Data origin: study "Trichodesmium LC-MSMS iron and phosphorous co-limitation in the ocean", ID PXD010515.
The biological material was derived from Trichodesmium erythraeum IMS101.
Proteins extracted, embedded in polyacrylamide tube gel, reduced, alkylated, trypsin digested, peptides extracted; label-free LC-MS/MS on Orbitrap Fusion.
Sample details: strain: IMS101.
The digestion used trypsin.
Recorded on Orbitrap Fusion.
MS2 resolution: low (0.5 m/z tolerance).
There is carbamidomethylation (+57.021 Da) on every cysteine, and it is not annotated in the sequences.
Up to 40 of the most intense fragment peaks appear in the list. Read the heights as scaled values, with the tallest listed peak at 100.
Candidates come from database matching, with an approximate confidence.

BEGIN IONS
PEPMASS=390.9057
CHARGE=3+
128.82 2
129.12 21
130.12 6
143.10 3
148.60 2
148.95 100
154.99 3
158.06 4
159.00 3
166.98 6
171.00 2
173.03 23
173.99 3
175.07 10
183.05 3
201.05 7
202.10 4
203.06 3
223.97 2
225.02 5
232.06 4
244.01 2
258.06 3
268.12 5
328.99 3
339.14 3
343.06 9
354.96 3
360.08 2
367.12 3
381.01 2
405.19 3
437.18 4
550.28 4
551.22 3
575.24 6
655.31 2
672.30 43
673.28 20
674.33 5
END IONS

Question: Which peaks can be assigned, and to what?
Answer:
175.07: y1 +R
405.19: y3 +VM
575.24: y5 +GL
672.30: y6 +P
201.05: b2 +SL
258.06: b3 +G
158.06: y1-NH3
183.05: b2-H2O
173.03: a2
673.28: y6 13C

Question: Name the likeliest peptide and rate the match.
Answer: SLGLKPGLVMR
Reliability: 0.99

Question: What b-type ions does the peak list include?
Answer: b2 and b3.

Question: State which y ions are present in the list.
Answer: y1, y3, y5 and y6.

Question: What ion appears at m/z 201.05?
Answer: Peak at m/z 201.05, assigned b2: the first 2 residues (SL), charge 1+.